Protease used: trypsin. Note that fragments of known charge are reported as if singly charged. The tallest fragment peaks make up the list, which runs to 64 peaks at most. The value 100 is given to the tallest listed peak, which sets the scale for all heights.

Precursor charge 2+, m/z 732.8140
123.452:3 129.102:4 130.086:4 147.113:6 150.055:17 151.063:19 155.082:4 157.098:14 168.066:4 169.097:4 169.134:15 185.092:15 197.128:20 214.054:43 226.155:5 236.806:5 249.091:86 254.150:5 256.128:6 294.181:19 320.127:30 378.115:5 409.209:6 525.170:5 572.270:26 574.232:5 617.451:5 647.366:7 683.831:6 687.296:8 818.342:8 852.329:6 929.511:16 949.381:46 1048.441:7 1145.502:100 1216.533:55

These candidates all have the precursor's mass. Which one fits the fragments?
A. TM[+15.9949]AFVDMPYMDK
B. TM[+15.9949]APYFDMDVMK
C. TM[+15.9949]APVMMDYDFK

Answer: C
Totals of matched b and y ions: 5 for A, 6 for B and 12 for C.

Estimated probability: 99%
Fragment matches: 147.113 [y1], 294.181 [y2], 409.209 [y3], 572.270 [y4], 687.296 [y5], 818.342 [y6], 949.381 [y7], 1048.441 [y8], 1145.502 [y9], 1216.533 [y10], 249.091 [b2], 320.127 [b3], 129.102 [y1-H2O], 130.086 [y1-NH3], 185.092 [b2-CH4SO], 256.128 [b3-CH4SO], 169.097 [int. AP], 169.134 [int. PV-CO], 197.128 [int. PV], 378.115 [int. MMD]